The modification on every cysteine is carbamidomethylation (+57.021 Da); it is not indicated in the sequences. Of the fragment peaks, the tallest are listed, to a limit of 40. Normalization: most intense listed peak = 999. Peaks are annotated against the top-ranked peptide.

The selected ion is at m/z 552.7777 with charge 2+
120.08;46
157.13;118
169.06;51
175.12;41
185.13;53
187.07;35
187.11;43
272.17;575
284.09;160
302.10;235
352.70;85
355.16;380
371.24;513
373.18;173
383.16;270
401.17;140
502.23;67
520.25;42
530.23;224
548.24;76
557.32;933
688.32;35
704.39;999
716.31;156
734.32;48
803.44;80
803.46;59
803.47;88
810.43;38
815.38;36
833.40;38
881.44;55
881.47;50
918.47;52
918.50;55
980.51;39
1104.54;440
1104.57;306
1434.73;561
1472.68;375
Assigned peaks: 175.12 y1, 272.17 y2, 371.24 y3, 557.32 y4, 704.39 y5, 352.70 y5 2+, 803.46 y6, 918.50 y7, 187.07 b2, 302.10 b3, 401.17 b4, 548.24 b5, 734.32 b6, 833.40 b7, 169.06 b2-H2O, 284.09 b3-H2O, 383.16 b4-H2O, 530.23 b5-H2O, 716.31 b6-H2O, 815.38 b7-H2O, 373.18 a4, 520.25 a5, 120.08 imm. F
Assignment: EGDVFWVPR, 99%
Modified residues: none; Share of listed intensity explained: 64%

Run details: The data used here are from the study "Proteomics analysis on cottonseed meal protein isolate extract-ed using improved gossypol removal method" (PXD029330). The specimen is from Gossypium hirsutum. Recorded for this sample: material: cottonseed meal protein isolate; treatment: gossypol removal (phosphoric acid in ethanol). Peptides were produced with trypsin as the protease. Instrument: TripleTOF 6600.